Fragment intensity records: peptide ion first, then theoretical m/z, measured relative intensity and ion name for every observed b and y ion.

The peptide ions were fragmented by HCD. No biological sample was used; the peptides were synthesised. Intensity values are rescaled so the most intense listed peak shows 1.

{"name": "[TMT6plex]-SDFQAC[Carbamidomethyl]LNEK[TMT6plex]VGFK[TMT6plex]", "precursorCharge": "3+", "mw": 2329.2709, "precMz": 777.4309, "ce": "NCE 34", "peakList": [[317.202, 0.15, "b1"], [376.276, 0.48, "y1"], [432.229, 1.00, "b2"], [518.850, 0.50, "y5++"], [523.344, 0.09, "y2"], [579.298, 0.16, "b3"], [580.366, 0.92, "y3"], [583.371, 0.20, "y6++"], [640.392, 0.21, "y7++"], [679.434, 0.43, "y4"], [696.934, 0.13, "y8++"], [707.356, 0.40, "b4"], [776.950, 0.87, "y9++"], [778.393, 0.40, "b5"], [812.468, 0.40, "y10++"], [826.429, 0.57, "b10++"], [875.964, 0.28, "b11++"], [904.474, 0.13, "b12++"], [938.424, 0.17, "b6"], [950.032, 0.39, "y12++"], [978.008, 0.08, "b13++"], [1007.545, 0.11, "y13++"], [1036.692, 0.11, "y5"], [1165.551, 0.07, "b8"], [1279.777, 0.06, "y7"], [1294.594, 0.05, "b9"]]}

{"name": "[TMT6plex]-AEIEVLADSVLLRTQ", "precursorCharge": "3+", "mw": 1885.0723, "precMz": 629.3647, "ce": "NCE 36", "peakList": [[147.076, 0.37, "y1"], [248.124, 0.09, "y2"], [301.207, 0.03, "b1"], [404.225, 0.17, "y3"], [517.309, 0.40, "y4"], [543.334, 0.12, "b3"], [630.393, 0.58, "y5"], [672.377, 0.73, "b4"], [729.462, 0.14, "y6"], [771.445, 1.00, "b5"], [816.494, 0.24, "y7"], [819.985, 0.06, "b13++"], [884.529, 0.21, "b6"], [931.521, 0.21, "y8"], [1002.558, 0.17, "y9"]]}

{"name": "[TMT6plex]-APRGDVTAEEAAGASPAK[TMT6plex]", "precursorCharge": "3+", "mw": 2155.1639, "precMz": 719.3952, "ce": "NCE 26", "peakList": [[272.686, 0.20, "y3++"], [316.202, 0.12, "y4++"], [363.708, 0.12, "b5++"], [376.276, 0.10, "y1"], [415.750, 0.04, "y7++"], [447.313, 0.05, "y2"], [499.285, 0.02, "b8++"], [544.366, 0.82, "y3"], [563.806, 0.11, "b9++"], [628.328, 0.19, "b10++"], [631.398, 0.45, "y4"], [663.846, 0.41, "b11++"], [699.365, 0.77, "b12++"], [702.435, 0.14, "y5"], [727.875, 0.50, "b13++"], [759.456, 0.38, "y6"], [763.394, 0.79, "b14++"], [806.910, 1.00, "b15++"], [830.493, 0.10, "y7"], [901.530, 0.05, "y8"], [1030.573, 0.03, "y9"], [1326.685, 0.03, "b11"]]}

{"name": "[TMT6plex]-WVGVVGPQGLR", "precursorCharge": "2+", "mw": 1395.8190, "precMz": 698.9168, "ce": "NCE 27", "peakList": [[175.119, 0.39, "y1"], [345.224, 0.04, "y3"], [416.250, 1.00, "b1"], [515.318, 0.64, "b2"], [570.336, 0.10, "y5"], [572.339, 0.13, "b3"], [627.357, 0.33, "y6"], [671.408, 0.49, "b4"], [726.426, 0.36, "y7"], [770.476, 0.55, "b5"], [825.494, 0.10, "y8"], [827.498, 0.27, "b6"], [882.516, 0.77, "y9"], [981.584, 0.60, "y10"], [1052.609, 0.09, "b8"], [1109.630, 0.06, "b9"], [1222.715, 0.12, "b10"]]}

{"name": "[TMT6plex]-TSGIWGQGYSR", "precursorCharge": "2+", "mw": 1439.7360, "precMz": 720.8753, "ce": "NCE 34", "peakList": [[175.119, 0.66, "y1"], [262.151, 0.07, "y2"], [331.218, 0.47, "b1"], [418.250, 0.26, "b2"], [425.214, 0.05, "y3"], [475.271, 0.42, "b3"], [482.236, 0.14, "y4"], [588.355, 1.00, "b4"], [610.294, 0.08, "y5"], [667.316, 0.27, "y6"], [774.435, 0.46, "b5"], [831.456, 0.30, "b6"], [853.395, 0.41, "y7"], [959.515, 0.29, "b7"], [966.479, 0.08, "y8"], [1016.536, 0.35, "b8"], [1023.501, 0.29, "y9"], [1110.533, 0.57, "y10"], [1179.600, 0.12, "b9"], [1266.632, 0.16, "b10"]]}

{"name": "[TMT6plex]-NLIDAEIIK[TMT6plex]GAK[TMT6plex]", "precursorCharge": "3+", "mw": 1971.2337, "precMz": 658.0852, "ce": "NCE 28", "peakList": [[344.213, 0.10, "b1"], [376.276, 0.11, "y1"], [431.300, 0.15, "y4++"], [447.313, 0.04, "y2"], [457.297, 0.10, "b2"], [487.842, 0.16, "y5++"], [504.334, 0.24, "y3"], [544.384, 0.29, "y6++"], [570.381, 0.08, "b3"], [608.905, 0.04, "y7++"], [644.424, 1.00, "y8++"], [685.408, 0.47, "b4"], [701.937, 0.21, "y9++"], [734.961, 0.33, "b9++"], [758.479, 0.16, "y10++"], [763.471, 0.06, "b10++"], [798.990, 0.09, "b11++"], [815.021, 0.11, "y11++"], [861.592, 0.06, "y4"], [885.488, 0.12, "b6"], [998.572, 0.04, "b7"], [1111.656, 0.03, "b8"]]}

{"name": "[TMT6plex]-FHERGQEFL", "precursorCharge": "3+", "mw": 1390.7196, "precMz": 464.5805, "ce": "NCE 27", "peakList": [[132.102, 0.15, "y1"], [257.652, 0.01, "b2++"], [279.170, 0.05, "y2"], [400.224, 0.01, "b4++"], [492.764, 0.09, "b6++"], [557.286, 1.00, "b7++"], [630.820, 0.36, "b8++"]]}

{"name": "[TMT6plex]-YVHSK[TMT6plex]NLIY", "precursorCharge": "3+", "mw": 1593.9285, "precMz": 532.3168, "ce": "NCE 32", "peakList": [[182.081, 0.48, "y1"], [295.165, 0.17, "y2"], [315.184, 0.57, "b3++"], [358.700, 0.22, "b4++"], [393.234, 0.17, "b1"], [492.302, 0.83, "b2"], [537.329, 0.35, "b5++"], [594.351, 1.00, "b6++"], [629.361, 0.30, "b3"], [650.893, 0.91, "b7++"], [707.435, 0.17, "b8++"], [879.550, 0.13, "y5"], [966.582, 0.26, "y6"]]}

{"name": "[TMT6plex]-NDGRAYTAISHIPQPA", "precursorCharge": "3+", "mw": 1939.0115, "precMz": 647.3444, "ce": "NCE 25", "peakList": [[187.108, 0.38, "y2"], [412.219, 0.37, "y4"], [459.240, 0.08, "b2"], [525.303, 0.03, "y5"], [596.320, 0.02, "b9++"], [639.836, 0.05, "b10++"], [708.365, 0.60, "b11++"], [741.397, 0.04, "y14++"], [764.907, 1.00, "b12++"], [813.433, 0.02, "b13++"], [877.463, 0.27, "b14++"]]}

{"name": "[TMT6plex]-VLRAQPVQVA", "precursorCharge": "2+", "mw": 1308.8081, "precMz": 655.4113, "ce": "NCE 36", "peakList": [[189.123, 0.05, "y2"], [317.182, 0.03, "y3"], [329.239, 0.06, "b1"], [399.263, 0.12, "b5++"], [442.323, 0.02, "b2"], [447.790, 0.11, "b6++"], [497.324, 0.25, "b7++"], [513.303, 0.03, "y5"], [561.353, 1.00, "b8++"], [598.424, 0.02, "b3"], [610.887, 0.22, "b9++"], [669.461, 0.03, "b4"], [797.519, 0.08, "b5"], [868.500, 0.01, "y8"], [981.584, 0.05, "y9"], [993.641, 0.09, "b7"], [1121.699, 0.08, "b8"]]}

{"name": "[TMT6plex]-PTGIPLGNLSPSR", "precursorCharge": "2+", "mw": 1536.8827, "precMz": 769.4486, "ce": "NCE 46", "peakList": [[175.119, 0.42, "y1"], [262.151, 0.03, "y2"], [327.223, 0.02, "b1"], [337.185, 0.14, "y6++"], [359.204, 0.24, "y3"], [422.238, 0.01, "y8++"], [428.271, 0.30, "b2"], [446.236, 0.12, "y4"], [485.292, 1.00, "b3"], [559.320, 0.06, "y5"], [598.376, 0.59, "b4"], [695.429, 0.02, "b5"], [730.384, 0.05, "y7"], [808.513, 0.02, "b6"], [843.468, 0.02, "y8"], [865.534, 0.04, "b7"], [940.521, 0.13, "y9"], [979.577, 0.05, "b8"], [1110.627, 0.02, "y11"]]}